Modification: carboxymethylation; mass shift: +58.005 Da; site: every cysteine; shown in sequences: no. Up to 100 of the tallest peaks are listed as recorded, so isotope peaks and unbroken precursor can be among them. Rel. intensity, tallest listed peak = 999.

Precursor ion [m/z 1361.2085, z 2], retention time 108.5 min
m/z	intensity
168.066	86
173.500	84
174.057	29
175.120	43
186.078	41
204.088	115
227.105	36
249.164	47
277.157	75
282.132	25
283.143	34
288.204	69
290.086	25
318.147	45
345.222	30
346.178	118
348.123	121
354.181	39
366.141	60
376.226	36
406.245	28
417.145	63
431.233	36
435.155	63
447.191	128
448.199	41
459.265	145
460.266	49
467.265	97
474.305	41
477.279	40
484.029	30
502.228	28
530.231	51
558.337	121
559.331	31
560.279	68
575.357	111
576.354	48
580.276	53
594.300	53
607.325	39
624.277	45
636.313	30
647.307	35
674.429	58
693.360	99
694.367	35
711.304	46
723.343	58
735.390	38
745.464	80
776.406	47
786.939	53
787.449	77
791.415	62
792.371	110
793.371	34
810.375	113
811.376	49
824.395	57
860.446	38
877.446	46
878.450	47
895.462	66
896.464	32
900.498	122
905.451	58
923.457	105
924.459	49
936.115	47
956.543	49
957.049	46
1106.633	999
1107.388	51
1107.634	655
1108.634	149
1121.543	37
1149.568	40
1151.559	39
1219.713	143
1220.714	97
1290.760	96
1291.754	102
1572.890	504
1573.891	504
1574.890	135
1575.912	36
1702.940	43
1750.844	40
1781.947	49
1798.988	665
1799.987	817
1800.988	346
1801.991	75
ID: YLVW[+31.9898]ESLPEPGQAIPTYAVTSVLR
Certainty: probable, 90%
Modified residues: dioxidation on W4
Mass error: -1.4 ppm
Intensity explained: 78%
Precursor neutral mass: 2720.402 Da
Marked peaks: 175.120 -> y1, 288.204 -> y2, 474.305 -> y4, 575.357 -> y5, 674.429 -> y6, 745.464 -> y7, 1106.633 -> y10, 1219.713 -> y11, 1290.760 -> y12, 1572.890 -> y15, 786.939 -> y15(2+), 1798.988 -> y17, 956.543 -> y18(2+), 277.157 -> b2, 376.226 -> b3, 594.300 -> b4, 723.343 -> b5, 810.375 -> b6, 923.457 -> b7, 1149.568 -> b9, 558.337 -> y5-NH3, 1781.947 -> y17-NH3, 792.371 -> b6-H2O, 905.451 -> b7-H2O, 249.164 -> a2, 895.462 -> a7, 227.105 -> int PE, 283.143 -> int PGQ, 318.147 -> int VW[+31.9898], 348.123 -> int W[+31.9898]E, 354.181 -> int PGQA, 417.145 -> int W[+31.9898]ES-H2O, 431.233 -> int LVW[+31.9898], 435.155 -> int W[+31.9898]ES, 447.191 -> int VW[+31.9898]E, 467.265 -> int PGQAI, 560.279 -> int LVW[+31.9898]E, 580.276 -> int PEPGQA, 448.199 -> int VW[+31.9898]E+i, 793.371 -> b6-H2O+i, 811.376 -> b6+i, 896.464 -> a7+i, 924.459 -> b7+i, 957.049 -> y18(2+)+i, 1107.634 -> y10+i, 1108.634 -> y10+2i, 1220.714 -> y11+i, 1291.754 -> y12+i, 1573.891 -> y15+i, 1574.890 -> y15+2i, 1799.987 -> y17+i, 1800.988 -> y17+2i, 1801.991 -> y17+3i

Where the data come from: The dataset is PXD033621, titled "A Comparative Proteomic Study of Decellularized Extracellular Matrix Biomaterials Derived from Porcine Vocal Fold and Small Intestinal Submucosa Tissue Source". The origin of the sample is Sus scrofa. Sample conditions: material: small intestinal submucosa; treatment: decellularized (commercial). Cleavage enzyme: trypsin. Data were collected on Orbitrap Fusion.